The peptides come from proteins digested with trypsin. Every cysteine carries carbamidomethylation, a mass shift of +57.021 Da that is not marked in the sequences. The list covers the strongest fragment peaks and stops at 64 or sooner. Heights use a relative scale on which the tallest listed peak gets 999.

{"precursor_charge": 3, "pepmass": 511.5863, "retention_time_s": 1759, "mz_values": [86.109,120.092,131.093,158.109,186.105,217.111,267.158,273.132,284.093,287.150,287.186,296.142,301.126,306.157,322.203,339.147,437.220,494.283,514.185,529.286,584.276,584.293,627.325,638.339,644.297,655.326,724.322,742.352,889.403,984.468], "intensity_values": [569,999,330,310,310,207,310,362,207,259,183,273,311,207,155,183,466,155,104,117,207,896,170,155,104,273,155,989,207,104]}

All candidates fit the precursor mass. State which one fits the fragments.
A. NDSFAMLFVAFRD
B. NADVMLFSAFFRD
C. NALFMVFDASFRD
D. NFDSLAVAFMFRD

B (NADVMLFSAFFRD). A count of matched b and y ions gives 1 for A, 7 for B, 1 for C and 1 for D.

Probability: 0.99
Labelled peaks:
  437.22 y_3+
  584.28 y_4+
  655.33 y_5+
  742.35 y_6+
  889.40 y_7+
  301.13 b_3+
  644.30 b_6+
  724.32 y_6-H2O+
  984.47 y_8-H2O+
  284.09 b_3-NH3+
  514.19 b_5-NH3+